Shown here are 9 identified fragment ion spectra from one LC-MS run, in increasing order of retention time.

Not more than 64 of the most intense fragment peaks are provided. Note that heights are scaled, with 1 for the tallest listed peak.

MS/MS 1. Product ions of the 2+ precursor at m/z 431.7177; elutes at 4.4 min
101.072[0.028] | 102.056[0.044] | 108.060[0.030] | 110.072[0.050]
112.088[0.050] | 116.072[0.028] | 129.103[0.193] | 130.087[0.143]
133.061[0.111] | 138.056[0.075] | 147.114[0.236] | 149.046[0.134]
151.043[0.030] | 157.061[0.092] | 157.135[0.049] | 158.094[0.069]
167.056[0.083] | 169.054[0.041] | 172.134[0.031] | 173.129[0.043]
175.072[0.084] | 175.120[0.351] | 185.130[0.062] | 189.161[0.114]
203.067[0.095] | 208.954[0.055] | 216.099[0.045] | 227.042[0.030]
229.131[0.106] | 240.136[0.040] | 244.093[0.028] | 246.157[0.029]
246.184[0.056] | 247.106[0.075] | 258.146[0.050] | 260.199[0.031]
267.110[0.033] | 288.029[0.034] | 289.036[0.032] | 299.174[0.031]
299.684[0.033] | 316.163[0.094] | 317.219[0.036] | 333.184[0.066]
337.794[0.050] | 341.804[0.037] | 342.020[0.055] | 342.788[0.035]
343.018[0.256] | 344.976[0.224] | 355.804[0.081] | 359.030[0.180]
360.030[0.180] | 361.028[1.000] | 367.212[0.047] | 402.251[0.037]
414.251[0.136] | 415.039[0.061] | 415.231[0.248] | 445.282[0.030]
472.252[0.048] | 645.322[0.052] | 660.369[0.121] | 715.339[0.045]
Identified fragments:
mz,ion
147.114,y(1) +K
246.184,y(2) +V
317.219,y(3) +A
445.282,y(4) +Q
660.369,y(6) +SQ
203.067,b(2) +SD
129.103,y(1)-18
130.087,y(1)-17
175.072,a(2)
101.072,imm Q
What it could be:
1) SDSQQAVK (confidence 0.90)
Modifications: none; Bond coverage: 5 of 7; Protein's organism: Homo sapiens

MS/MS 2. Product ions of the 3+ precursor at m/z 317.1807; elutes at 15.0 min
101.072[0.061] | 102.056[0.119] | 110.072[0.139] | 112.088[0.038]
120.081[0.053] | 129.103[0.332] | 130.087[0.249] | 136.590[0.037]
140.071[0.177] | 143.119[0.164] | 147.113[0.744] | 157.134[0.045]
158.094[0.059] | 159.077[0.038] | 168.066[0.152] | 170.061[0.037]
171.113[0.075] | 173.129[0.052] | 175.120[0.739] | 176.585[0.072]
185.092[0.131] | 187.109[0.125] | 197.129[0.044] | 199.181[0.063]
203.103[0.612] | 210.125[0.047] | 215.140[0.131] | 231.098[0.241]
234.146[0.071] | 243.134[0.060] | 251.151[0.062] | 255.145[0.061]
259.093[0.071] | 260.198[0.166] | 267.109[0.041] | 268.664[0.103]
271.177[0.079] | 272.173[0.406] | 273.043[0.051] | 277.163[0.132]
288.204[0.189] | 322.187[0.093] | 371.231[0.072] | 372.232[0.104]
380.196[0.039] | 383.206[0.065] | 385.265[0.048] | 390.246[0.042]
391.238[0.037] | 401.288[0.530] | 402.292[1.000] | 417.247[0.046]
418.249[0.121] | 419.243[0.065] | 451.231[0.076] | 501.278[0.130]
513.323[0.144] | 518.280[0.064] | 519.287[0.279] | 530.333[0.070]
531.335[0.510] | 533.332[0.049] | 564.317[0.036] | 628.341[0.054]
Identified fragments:
mz,ion
175.120,y(1) +R
272.173,y(2) +P
136.590,y(2)^2
628.341,y(5) +ELN
383.206,y(6)^2 +H
322.187,b(3) +ALH
451.231,b(4) +E
564.317,b(5) +L
158.094,y(1)-17
255.145,y(2)-17
157.134,a(2)
102.056,imm E
110.072,imm H
112.088,imm R-17
What it could be:
1) ALHELNPR (confidence 0.99)
Modifications: none; Bond coverage: 6 of 7; Protein's organism: Homo sapiens

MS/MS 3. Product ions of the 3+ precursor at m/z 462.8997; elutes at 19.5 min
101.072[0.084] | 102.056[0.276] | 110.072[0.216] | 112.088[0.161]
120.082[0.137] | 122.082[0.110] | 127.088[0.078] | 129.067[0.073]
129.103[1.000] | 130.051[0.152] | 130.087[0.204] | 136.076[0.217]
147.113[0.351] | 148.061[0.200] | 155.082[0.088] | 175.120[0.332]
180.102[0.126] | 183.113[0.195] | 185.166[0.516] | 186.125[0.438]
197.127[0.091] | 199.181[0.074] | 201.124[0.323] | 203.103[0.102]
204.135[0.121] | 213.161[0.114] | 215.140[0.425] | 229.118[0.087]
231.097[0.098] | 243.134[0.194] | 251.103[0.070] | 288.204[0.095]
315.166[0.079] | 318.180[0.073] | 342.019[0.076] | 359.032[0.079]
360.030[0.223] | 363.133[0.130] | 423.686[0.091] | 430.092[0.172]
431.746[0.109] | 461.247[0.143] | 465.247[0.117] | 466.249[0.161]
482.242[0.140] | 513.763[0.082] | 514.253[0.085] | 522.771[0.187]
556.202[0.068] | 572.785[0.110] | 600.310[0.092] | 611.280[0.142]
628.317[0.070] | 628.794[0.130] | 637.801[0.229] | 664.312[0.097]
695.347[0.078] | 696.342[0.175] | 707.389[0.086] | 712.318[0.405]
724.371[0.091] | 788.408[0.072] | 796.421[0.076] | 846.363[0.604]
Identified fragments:
mz,ion
147.113,y(1) +K
846.363,y(8)
423.686,y(8)^2
572.785,y(11)^2 +LGK
243.134,b(2) +LE
129.103,y(1)-18
130.087,y(1)-17
628.794,y(12)-17^2
215.140,a(2)
556.202,int. PDNND
102.056,imm E
What it could be:
1) LELGKPDNNDGSK (confidence 0.90)
Modifications: none; Bond coverage: 3 of 12; Protein's organism: Homo sapiens

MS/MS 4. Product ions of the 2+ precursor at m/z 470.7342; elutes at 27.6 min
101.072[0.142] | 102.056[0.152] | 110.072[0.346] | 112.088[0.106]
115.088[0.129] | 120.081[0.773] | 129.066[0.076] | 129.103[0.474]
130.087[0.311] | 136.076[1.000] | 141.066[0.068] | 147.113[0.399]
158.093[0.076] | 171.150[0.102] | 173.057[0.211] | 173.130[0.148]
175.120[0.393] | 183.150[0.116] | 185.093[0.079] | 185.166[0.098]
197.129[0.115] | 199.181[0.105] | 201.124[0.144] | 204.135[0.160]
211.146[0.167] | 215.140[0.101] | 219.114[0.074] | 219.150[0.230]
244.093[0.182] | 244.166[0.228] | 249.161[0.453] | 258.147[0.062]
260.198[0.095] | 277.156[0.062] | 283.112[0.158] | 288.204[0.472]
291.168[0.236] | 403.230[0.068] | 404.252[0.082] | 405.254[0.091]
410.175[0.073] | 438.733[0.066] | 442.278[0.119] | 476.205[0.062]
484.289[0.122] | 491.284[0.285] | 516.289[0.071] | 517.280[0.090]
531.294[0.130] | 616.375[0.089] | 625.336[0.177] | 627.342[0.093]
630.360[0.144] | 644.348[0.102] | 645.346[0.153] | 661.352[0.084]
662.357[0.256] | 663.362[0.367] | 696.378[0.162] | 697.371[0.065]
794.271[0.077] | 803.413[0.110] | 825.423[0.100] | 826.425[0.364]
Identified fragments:
mz,ion
175.120,y(1) +R
288.204,y(2) +L
403.230,y(3) +D
531.294,y(4) +Q
630.360,y(5) +V
410.175,b(3) +M[Oxidation]YV
158.093,y(1)-17
283.112,a(2)
438.733,precursor-64^2
101.072,imm Q
112.088,imm R-17
136.076,imm Y
What it could be:
1) M[Oxidation]YVQDLR (confidence 0.99)
Modifications: oxidation on M1; Bond coverage: 5 of 6; Protein's organism: Homo sapiens

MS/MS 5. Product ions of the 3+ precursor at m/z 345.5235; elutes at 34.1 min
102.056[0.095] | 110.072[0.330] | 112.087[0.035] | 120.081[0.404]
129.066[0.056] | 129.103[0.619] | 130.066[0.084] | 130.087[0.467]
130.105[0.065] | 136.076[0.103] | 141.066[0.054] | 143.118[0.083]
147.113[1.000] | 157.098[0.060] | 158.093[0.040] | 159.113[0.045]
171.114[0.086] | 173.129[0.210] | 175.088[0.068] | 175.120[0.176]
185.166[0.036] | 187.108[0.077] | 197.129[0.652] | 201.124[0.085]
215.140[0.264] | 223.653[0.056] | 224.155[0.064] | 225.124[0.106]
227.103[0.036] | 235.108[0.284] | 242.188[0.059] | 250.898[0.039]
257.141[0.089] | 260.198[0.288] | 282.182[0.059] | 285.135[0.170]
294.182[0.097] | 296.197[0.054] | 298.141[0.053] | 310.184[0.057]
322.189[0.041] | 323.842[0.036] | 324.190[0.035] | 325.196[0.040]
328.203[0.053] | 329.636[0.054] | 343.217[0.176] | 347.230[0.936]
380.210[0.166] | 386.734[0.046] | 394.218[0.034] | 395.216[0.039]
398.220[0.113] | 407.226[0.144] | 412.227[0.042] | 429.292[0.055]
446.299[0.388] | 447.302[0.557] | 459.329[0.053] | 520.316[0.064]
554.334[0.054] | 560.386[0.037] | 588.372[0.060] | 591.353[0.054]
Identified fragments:
mz,ion
147.113,y(1) +K
459.329,y(4) +ALK
588.372,y(5) +E
343.217,y(6)^2 +P
386.734,y(7)^2 +S
129.103,y(1)-18
130.087,y(1)-17
235.108,a(2)
298.141,int. PEA
102.056,imm E
120.081,imm F
130.105,y(1)-18 isotope
What it could be:
1) DFSPEALKK (confidence 0.95)
Modifications: none; Bond coverage: 5 of 8; Protein's organism: Homo sapiens

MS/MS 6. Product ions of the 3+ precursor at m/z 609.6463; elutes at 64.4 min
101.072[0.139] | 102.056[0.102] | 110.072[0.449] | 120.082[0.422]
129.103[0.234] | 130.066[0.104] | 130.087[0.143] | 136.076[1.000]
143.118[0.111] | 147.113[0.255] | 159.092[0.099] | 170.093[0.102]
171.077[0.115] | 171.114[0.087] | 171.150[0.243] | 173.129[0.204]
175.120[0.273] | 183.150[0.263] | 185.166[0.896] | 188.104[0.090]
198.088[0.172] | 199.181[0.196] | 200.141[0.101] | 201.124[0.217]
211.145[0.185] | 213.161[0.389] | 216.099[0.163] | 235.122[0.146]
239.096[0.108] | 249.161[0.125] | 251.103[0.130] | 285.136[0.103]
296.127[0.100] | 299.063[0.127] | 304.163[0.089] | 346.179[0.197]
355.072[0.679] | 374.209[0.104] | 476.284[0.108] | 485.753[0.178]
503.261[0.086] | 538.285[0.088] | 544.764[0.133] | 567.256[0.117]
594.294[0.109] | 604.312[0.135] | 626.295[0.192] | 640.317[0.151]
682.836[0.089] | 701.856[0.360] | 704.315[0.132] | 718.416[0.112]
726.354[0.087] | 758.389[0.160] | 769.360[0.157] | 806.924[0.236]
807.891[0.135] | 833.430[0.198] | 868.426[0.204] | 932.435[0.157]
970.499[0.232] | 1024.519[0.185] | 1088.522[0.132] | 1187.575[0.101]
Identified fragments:
mz,ion
175.120,y(1) +R
567.256,y(5)
704.315,y(6) +H
932.435,y(8) +VE
1088.522,y(10) +GV
544.764,y(10)^2
626.295,y(11)^2 +Y
682.836,y(12)^2 +L
726.354,y(13)^2 +S
807.891,y(14)^2 +Y
213.161,b(2) +VL
503.261,y(5)-64
640.317,y(6)-64
769.360,y(7)-64
868.426,y(8)-64
1024.519,y(10)-64
594.294,y(11)-64^2
185.166,a(2)
102.056,imm E
110.072,imm H
136.076,imm Y
What it could be:
1) VLYSLYGVVEHSGTM[Oxidation]R (confidence 0.99)
Modifications: oxidation on M15; Bond coverage: 9 of 15; Protein's organism: Homo sapiens

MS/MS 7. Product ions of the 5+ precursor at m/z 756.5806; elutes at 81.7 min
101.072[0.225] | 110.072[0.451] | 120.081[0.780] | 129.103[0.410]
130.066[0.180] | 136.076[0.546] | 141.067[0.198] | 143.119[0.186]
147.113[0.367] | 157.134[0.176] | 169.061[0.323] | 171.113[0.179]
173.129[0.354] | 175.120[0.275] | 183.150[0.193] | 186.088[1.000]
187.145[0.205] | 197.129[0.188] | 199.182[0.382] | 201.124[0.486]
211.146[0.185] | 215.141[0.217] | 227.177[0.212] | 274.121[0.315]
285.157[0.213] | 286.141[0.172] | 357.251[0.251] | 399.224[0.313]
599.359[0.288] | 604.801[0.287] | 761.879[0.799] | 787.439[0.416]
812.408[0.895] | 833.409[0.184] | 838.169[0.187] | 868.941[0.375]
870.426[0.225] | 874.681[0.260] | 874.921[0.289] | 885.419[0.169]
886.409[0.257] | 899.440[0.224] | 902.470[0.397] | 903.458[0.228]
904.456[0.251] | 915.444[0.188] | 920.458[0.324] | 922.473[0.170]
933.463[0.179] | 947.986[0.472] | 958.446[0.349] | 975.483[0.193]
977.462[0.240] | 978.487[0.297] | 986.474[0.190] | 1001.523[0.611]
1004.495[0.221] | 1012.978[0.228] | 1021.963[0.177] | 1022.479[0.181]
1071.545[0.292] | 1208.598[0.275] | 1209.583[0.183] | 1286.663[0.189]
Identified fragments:
mz,ion
147.113,y(1) +K
357.251,y(3) +PI
599.359,y(5) +QN
958.446,y(8) +DED
1071.545,y(9) +L
1208.598,y(10) +H
604.801,y(10)^2
761.879,y(14)^2
812.408,y(15)^2 +T
868.941,y(16)^2 +L
904.456,y(17)^2 +A
947.986,y(18)^2 +S
186.088,b(2) +AN
285.157,b(3) +V
886.409,b(16)^2
986.474,b(18)^2 +IS
903.458,b(26)^3
1022.479,b(29)^3 +LDE
129.103,y(1)-18
169.061,b(2)-17
920.458,b(9)-64
977.462,b(18)-18^2
1012.978,b(19)-18^2
173.129,int. SL-28
183.150,int. PI-28
187.145,int. LT-28
197.129,int. LT-18
201.124,int. SL
211.146,int. PI
215.141,int. LT
101.072,imm Q
110.072,imm H
120.081,imm F
What it could be:
1) ANVM[Oxidation]SSQLHSLTHFSDISALTGGTVHLDEDQNPIK (confidence 0.90)
Modifications: oxidation on M4; Bond coverage: 15 of 34; Protein's organism: Homo sapiens

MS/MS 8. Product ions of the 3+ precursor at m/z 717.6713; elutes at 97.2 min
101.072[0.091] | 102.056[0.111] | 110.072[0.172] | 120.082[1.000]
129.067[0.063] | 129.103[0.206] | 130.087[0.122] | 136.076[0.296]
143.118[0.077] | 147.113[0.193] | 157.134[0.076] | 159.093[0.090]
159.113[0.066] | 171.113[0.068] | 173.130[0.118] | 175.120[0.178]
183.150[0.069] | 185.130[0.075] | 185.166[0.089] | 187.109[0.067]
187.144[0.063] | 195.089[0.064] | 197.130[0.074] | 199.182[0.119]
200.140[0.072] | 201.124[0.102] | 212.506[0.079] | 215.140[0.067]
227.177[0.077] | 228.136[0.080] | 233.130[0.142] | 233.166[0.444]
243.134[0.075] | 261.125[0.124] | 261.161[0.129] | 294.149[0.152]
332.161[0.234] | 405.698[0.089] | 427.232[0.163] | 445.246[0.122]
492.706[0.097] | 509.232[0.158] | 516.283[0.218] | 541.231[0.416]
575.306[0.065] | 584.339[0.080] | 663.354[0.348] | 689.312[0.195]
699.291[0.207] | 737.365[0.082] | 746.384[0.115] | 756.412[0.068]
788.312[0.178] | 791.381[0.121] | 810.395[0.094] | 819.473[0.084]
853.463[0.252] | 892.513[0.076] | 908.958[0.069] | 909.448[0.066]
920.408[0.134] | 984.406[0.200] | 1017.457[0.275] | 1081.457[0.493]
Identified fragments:
mz,ion
147.113,y(1) +K
294.149,y(2) +M[Oxidation]
984.406,y(8)
492.706,y(8)^2
1081.457,y(9) +P
541.231,y(9)^2
261.161,b(2) +LF
129.103,y(1)-18
130.087,y(1)-17
920.408,y(8)-64
1017.457,y(9)-64
509.232,y(9)-64^2
233.166,a(2)
332.161,int. PYA
445.246,int. PYAL
516.283,int. PYALA
663.354,int. PYALAF
102.056,imm E
120.082,imm F
136.076,imm Y
What it could be:
1) LFPYALAFM[Oxidation]PPGYEEDM[Oxidation]K (confidence 0.90)
Modifications: oxidation on M9 and oxidation on M17; Bond coverage: 5 of 17; Protein's organism: Homo sapiens

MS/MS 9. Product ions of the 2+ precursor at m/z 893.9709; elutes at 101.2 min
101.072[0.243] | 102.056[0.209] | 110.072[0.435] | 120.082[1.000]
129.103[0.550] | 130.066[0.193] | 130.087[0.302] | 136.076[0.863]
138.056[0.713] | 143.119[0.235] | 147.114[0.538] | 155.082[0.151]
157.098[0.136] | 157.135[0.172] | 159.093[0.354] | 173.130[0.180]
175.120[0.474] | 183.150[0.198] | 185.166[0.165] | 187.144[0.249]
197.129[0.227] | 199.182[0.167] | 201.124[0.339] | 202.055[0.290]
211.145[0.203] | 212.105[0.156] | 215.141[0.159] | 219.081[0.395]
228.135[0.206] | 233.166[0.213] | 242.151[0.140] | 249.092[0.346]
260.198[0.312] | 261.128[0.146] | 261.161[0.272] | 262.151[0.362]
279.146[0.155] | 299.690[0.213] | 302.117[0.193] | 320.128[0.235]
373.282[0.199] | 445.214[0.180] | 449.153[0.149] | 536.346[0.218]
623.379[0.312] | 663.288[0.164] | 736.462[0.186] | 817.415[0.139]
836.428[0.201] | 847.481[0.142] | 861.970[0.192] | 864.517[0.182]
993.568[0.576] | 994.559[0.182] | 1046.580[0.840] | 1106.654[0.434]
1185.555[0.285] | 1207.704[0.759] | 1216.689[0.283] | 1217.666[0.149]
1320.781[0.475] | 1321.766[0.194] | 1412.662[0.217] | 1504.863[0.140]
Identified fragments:
mz,ion
147.114,y(1) +K
260.198,y(2) +L
373.282,y(3) +L
536.346,y(4) +Y
623.379,y(5) +S
736.462,y(6) +L
864.517,y(7) +Q
993.568,y(8) +E
1106.654,y(9) +I
1207.704,y(10) +T
1320.781,y(11) +L
219.081,b(2) +AM[Oxidation]
320.128,b(3) +T
129.103,y(1)-18
130.087,y(1)-17
1504.863,y(13)-64
155.082,b(2)-64
302.117,b(3)-18
449.153,b(4)-18
663.288,b(6)-18
861.970,precursor-64^2
101.072,imm Q
102.056,imm E
136.076,imm Y
What it could be:
1) AM[Oxidation]TM[Oxidation]LTIEQLSYLLK (confidence 0.99)
Modifications: oxidation on M2 and oxidation on M4; Bond coverage: 13 of 14; Protein's organism: Homo sapiens

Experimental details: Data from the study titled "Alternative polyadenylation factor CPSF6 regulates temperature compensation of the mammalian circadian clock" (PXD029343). The sample was prepared from Homo sapiens. Conditions of this sample: strain: U-2 OS; material: cells. Protease used: trypsin. Instrument = Q Exactive HF; fragmentation = HCD.